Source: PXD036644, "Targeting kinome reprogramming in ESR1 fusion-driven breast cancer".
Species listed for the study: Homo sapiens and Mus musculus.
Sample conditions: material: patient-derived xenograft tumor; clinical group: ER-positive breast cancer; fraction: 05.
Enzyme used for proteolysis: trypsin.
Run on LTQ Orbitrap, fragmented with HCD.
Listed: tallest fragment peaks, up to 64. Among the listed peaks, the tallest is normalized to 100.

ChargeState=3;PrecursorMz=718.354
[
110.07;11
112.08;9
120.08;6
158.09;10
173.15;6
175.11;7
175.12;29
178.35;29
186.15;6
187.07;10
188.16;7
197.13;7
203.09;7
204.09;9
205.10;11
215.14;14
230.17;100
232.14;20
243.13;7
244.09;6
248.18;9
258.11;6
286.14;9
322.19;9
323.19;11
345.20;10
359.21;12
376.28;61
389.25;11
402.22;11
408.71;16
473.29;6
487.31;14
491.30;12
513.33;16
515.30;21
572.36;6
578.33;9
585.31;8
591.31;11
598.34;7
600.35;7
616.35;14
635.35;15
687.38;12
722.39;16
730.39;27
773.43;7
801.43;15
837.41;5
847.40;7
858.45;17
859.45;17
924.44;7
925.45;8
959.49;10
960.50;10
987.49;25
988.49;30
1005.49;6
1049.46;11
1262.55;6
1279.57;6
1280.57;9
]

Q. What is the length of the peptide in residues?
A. It contains 17 residues.

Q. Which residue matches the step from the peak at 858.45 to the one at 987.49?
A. The difference is 129.04, which corresponds to glutamate (E), residue mass 129.04.

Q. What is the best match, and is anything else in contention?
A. {"(+229.16)-DGLTNAGELESDSGSDK(+229.16)": "firm"}

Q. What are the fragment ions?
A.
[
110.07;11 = unknown
112.08;9 = unknown
120.08;6 = unknown
158.09;10 = unknown
173.15;6 = unknown
175.11;7 = unknown
175.12;29 = unknown
178.35;29 = unknown
186.15;6 = unknown
187.07;10 = unknown
188.16;7 = unknown
197.13;7 = unknown
203.09;7 = unknown
204.09;9 = unknown
205.10;11 = unknown
215.14;14 = unknown
230.17;100 = whole tag
232.14;20 = unknown
243.13;7 = unknown
244.09;6 = unknown
248.18;9 = unknown
258.11;6 = int(AGE)
286.14;9 = unknown
322.19;9 = unknown
323.19;11 = unknown
345.20;10 = b1
359.21;12 = unknown
376.28;61 = y1
389.25;11 = unknown
402.22;11 = b2
408.71;16 = unknown
473.29;6 = y2-H2O
487.31;14 = a3
491.30;12 = y2
513.33;16 = unknown
515.30;21 = b3
572.36;6 = unknown
578.33;9 = y3
585.31;8 = unknown
591.31;11 = unknown
598.34;7 = b4-H2O
600.35;7 = unknown
616.35;14 = b4
635.35;15 = y4
687.38;12 = unknown
722.39;16 = y5
730.39;27 = b5
773.43;7 = a6
801.43;15 = b6
837.41;5 = y6
847.40;7 = unknown
858.45;17 = b7
859.45;17 = b7+i
924.44;7 = y7
925.45;8 = y7+i
959.49;10 = a8
960.50;10 = a8+i
987.49;25 = b8
988.49;30 = b8+i
1005.49;6 = unknown
1049.46;11 = unknown
1262.55;6 = unknown
1279.57;6 = unknown
1280.57;9 = unknown
]

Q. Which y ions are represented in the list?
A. y1, y2, y3, y4, y5, y6 and y7.